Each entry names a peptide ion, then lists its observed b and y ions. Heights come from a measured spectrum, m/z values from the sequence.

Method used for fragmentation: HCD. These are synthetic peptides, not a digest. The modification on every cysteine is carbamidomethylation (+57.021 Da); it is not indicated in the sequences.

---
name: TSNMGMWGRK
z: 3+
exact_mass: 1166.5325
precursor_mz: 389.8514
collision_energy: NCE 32
mz: [734.3766, 546.3147, 360.2354, 677.3552, 865.4171, 433.2122, 367.6920, 147.1128, 189.0870, 273.6610, 339.1812, 533.7497, 490.2337, 303.2139, 491.1919, 180.6213]
h: [1000, 823, 477, 253, 211, 184, 182, 165, 145, 100, 73, 65, 64, 38, 16, 11]
assignment: ["y6", "y4", "y3", "y5", "y7", "y7(2+)", "y6(2+)", "y1", "b2", "y4(2+)", "y5(2+)", "y9(2+)", "y8(2+)", "y2", "b5", "y3(2+)"]

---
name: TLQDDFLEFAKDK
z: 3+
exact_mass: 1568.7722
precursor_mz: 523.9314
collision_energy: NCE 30
mz: [678.3275, 737.3828, 608.3402, 215.1390, 614.2982, 850.4669, 461.2718, 262.1397, 499.2713, 390.2347, 734.8696, 556.7848, 1227.5892, 1112.5623, 997.5353, 147.1128, 304.6738, 720.3199, 573.2515, 425.7371, 343.1976, 231.1396, 369.1951]
h: [1000, 1000, 797, 636, 528, 478, 358, 282, 251, 244, 220, 216, 201, 177, 162, 156, 129, 106, 101, 69, 29, 21, 21]
assignment: ["y11(2+)", "y6", "y5", "b2", "y10(2+)", "y7", "y4", "y2", "y8(2+)", "y3", "y12(2+)", "y9(2+)", "y10", "y9", "y8", "y1", "y5(2+)", "b6", "b5", "y7(2+)", "b3", "y4(2+)", "y6(2+)"]

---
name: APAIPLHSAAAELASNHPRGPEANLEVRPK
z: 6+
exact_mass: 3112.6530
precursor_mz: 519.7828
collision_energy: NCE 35
mz: [169.0972, 731.9099, 499.3351, 624.6660, 628.3777, 147.1128, 244.1656, 662.3607, 429.7452, 600.9870, 240.1343, 465.2638, 936.4954, 900.9768, 800.4393, 371.2345, 394.2267, 488.2757, 705.3749, 400.2667, 857.4608, 528.2958, 533.9620, 741.4617, 250.1712, 565.3036, 805.4227, 929.5203, 729.0540, 571.9763, 657.3643, 858.4832, 752.7330, 353.2183, 855.5047, 428.2560, 1435.7546]
h: [1000, 883, 687, 603, 508, 400, 323, 321, 319, 293, 254, 224, 223, 206, 184, 174, 172, 154, 133, 129, 129, 125, 124, 118, 117, 112, 96, 94, 93, 87, 86, 83, 81, 74, 62, 42, 39]
assignment: ["b2", "y13(2+)", "y4", "y17(3+)", "y5", "y1", "y2", "y18(3+)", "b9(2+)", "y16(3+)", "b3", "b10(2+)", "y17(2+)", "y16(2+)", "y14(2+)", "y6(2+)", "b8(2+)", "y13(3+)", "y19(3+)", "y3", "y15(2+)", "y9(2+)", "y14(3+)", "y6", "y4(2+)", "b12(2+)", "y23(3+)", "b10", "y20(3+)", "y15(3+)", "b14(2+)", "b9", "y21(3+)", "b4", "y7", "y7(2+)", "b28(2+)"]

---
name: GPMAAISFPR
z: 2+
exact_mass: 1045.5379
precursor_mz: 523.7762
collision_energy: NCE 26
mz: [690.3933, 761.4304, 619.3562, 506.2722, 892.4709, 155.0815, 428.1962, 357.1591, 286.1220, 419.2401, 541.2803, 495.2655, 272.1717, 628.3123, 175.1190, 775.3807, 446.7391, 310.1818]
h: [1000, 804, 759, 679, 422, 360, 285, 268, 226, 182, 132, 130, 115, 45, 31, 11, 7, 6]
assignment: ["y6", "y7", "y5", "y4", "y8", "b2", "b5", "b4", "b3", "y3", "b6", "y9(2+)", "y2", "b7", "y1", "b8", "y8(2+)", "y5(2+)"]

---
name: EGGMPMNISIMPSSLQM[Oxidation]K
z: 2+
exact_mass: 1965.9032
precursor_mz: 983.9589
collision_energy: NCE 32
mz: [806.4077, 1137.5642, 937.4482, 244.0928, 294.1482, 1050.5322, 422.2068, 622.3229, 1250.6483, 1364.6913, 796.8959, 1592.7844, 535.2908, 709.3549, 375.1333, 830.3535, 472.1860, 603.2265, 147.1128, 717.2695, 919.4376, 1495.7317, 917.3856, 1030.4696, 748.3695, 1161.5101, 187.0713, 862.4161]
h: [1000, 548, 487, 367, 153, 139, 118, 114, 110, 101, 93, 90, 75, 62, 60, 56, 52, 47, 46, 43, 33, 24, 19, 18, 16, 14, 12, 11]
assignment: ["y7", "y10", "y8", "b3", "y2", "y9", "y3", "y5", "y11", "y12", "y14(2+)", "y14", "y4", "y6", "b4", "b8", "b5", "b6", "y1", "b7", "y17(2+)", "y13", "b9", "b10", "y13(2+)", "b11", "b2", "y15(2+)"]

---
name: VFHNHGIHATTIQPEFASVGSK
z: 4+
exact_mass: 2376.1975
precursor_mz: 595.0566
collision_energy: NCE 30
mz: [921.4677, 695.3723, 461.2375, 728.8759, 608.3045, 548.3038, 664.8466, 557.7807, 477.2667, 824.4149, 147.1128, 471.7383, 291.1663, 665.3412, 390.2347, 777.4022, 635.3049, 507.2568, 682.8564, 711.0275, 581.8088, 234.1448]
h: [1000, 906, 729, 691, 682, 424, 379, 346, 297, 249, 219, 215, 193, 192, 179, 129, 128, 122, 101, 87, 70, 58]
assignment: ["y9", "y7", "y9(2+)", "b13(2+)", "b11(2+)", "y6", "b12(2+)", "b10(2+)", "y5", "y8", "y1", "b8(2+)", "y3", "y19(3+)", "y4", "b14(2+)", "b5", "b9(2+)", "y13(2+)", "y20(3+)", "y11(2+)", "y2"]

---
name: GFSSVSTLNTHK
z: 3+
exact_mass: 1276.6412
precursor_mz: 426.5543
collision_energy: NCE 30
mz: [800.4261, 499.2623, 713.3940, 147.1128, 612.3464, 284.1717, 205.0972, 400.7167, 385.2194, 899.4945, 537.2829, 450.2509, 493.7669, 357.2007]
h: [1000, 344, 303, 266, 255, 252, 252, 164, 150, 149, 140, 95, 89, 46]
assignment: ["y7", "y4", "y6", "y1", "y5", "y2", "b2", "y7(2+)", "y3", "y8", "y10(2+)", "y8(2+)", "y9(2+)", "y6(2+)"]

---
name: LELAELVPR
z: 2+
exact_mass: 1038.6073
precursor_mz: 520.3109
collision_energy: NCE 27
mz: [243.1339, 797.4880, 684.4039, 613.3668, 272.1717, 484.3242, 371.2401, 356.2180, 399.2476, 926.5306, 427.2551, 556.2977, 175.1190]
h: [1000, 930, 677, 523, 291, 270, 238, 193, 168, 155, 154, 108, 107]
assignment: ["b2", "y7", "y6", "y5", "y2", "y4", "y3", "b3", "y7(2+)", "y8", "b4", "b5", "y1"]

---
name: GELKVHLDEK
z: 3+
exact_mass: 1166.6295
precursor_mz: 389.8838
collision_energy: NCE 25
mz: [446.7480, 491.2900, 147.1128, 276.1554, 187.0713, 434.7480, 511.2693, 504.2664, 527.3188, 641.3253, 391.1823, 740.3937, 332.6925, 664.3777, 370.7005]
h: [1000, 957, 929, 583, 472, 432, 306, 293, 282, 256, 223, 220, 180, 178, 140]
assignment: ["b8(2+)", "y8(2+)", "y1", "y2", "b2", "y7(2+)", "b9(2+)", "y4", "b5", "y5", "y3", "y6", "b6(2+)", "b6", "y6(2+)"]